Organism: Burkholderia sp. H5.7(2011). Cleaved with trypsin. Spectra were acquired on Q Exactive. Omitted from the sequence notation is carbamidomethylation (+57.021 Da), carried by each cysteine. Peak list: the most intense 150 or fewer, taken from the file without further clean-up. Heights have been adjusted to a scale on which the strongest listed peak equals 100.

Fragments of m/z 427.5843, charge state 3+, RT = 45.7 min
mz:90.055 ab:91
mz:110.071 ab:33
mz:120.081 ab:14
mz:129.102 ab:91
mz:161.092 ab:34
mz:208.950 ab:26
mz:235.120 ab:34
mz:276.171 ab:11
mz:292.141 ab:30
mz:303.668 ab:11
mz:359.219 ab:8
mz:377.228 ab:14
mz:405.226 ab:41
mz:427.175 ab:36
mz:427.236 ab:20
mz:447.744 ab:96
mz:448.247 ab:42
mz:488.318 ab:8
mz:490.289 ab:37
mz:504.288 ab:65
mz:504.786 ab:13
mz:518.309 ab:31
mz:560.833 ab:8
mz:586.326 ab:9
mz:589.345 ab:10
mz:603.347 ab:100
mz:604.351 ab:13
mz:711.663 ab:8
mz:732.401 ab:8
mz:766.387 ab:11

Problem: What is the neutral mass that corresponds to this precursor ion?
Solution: With 1.00728 as the proton mass, (m/z − 1.00728) × 3 = 1279.731 Da.

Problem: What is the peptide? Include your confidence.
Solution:
  KFVIDPHGLLAA | almost certain, 99%

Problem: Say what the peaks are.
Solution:
  603.35 b5
  447.74 b8(2+)
  90.06 y1
  504.29 b9(2+)
  448.25 b8(2+) iso1
  405.23 internal PHGL
  235.12 internal PH
  161.09 y2
  110.07 Imm-H
  518.31 internal PHGLL
  292.14 internal PHG
  120.08 Imm-F
  604.35 b5 iso1
  504.79 b9(2+) iso1
  276.17 b2
  589.35 internal PHGLLA
  586.33 b5-17
  560.83 b10(2+)
  488.32 b4

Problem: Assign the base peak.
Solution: It is b5 at m/z 603.347: the first 5 residues (KFVID), charge 1+.

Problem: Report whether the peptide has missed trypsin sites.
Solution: The number of missed sites is 1: after K1.